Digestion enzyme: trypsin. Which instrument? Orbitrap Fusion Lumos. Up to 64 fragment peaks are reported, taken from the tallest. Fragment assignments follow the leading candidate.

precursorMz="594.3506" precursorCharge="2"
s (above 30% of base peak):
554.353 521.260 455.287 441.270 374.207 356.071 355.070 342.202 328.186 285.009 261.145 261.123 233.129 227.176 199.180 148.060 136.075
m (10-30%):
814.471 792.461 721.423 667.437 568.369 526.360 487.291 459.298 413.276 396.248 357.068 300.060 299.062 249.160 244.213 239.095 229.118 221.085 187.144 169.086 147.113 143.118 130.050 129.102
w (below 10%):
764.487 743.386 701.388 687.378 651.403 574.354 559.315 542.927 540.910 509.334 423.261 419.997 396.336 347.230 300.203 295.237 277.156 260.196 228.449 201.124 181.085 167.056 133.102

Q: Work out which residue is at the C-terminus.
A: Residue: glutamate (E).

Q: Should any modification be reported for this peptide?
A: No modification to report.

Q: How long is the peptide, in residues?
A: It has 10 residues.

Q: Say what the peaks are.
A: y1 +E (148.060); y2 +I (261.145); y4 +PY (521.260); b2 +LL (227.176); b4 +VD (441.270); b5 +L (554.353); b6 +I (667.437); b7 +P (764.487); y1-H2O (130.050); b4-H2O (423.261); a2 (199.180); a4 (413.276); a5 (526.360); LVD internal (328.186); DLI internal (342.202); IPY internal (374.207); LIPY internal (487.291); imm(Y) (136.075)

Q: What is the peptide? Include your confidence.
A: LLVDLIPYIE
Match confidence: 98%

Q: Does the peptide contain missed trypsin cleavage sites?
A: Count: 0.

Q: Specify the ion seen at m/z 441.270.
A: The peak at m/z 441.270 is the ion b4, which here means the first 4 residues (LLVD), charge 1+.